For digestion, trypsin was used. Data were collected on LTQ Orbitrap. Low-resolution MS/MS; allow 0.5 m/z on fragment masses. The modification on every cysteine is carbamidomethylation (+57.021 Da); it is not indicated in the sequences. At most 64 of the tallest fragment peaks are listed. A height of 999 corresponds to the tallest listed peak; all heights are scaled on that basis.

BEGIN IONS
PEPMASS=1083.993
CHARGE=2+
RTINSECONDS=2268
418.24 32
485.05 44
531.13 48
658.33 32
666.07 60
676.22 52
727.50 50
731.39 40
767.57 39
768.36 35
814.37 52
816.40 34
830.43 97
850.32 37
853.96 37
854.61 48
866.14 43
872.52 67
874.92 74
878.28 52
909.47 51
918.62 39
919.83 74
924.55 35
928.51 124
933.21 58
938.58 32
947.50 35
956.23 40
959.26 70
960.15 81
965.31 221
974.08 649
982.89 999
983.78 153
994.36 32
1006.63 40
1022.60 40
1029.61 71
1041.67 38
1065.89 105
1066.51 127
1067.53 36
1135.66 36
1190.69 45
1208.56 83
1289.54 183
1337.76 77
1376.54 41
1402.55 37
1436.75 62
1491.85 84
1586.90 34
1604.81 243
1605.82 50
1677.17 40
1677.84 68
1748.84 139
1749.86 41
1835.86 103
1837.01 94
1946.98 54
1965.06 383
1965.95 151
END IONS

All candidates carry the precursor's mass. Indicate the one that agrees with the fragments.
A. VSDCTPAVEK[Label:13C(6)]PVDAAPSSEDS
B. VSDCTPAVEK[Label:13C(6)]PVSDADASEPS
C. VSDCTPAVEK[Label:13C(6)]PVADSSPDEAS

Option B.

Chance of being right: 0.99
Assignments: y7-H2O at 658.33, y7 at 676.22, b7 at 731.39, b8 at 830.43, b17++ at 874.92, y9 at 878.28, b19-H2O++ at 974.08, b19++ at 982.89, y12 at 1208.56, b12 at 1289.54, y13 at 1337.76, y14 at 1436.75, b14 at 1491.85, y16-H2O at 1586.90, y16 at 1604.81, y16 M+1 at 1605.82, b16 at 1677.84, b17 at 1748.84, b17 M+1 at 1749.86, b18 at 1835.86, b18 M+1 at 1837.01, b19-H2O at 1946.98, b19 at 1965.06, b19 M+1 at 1965.95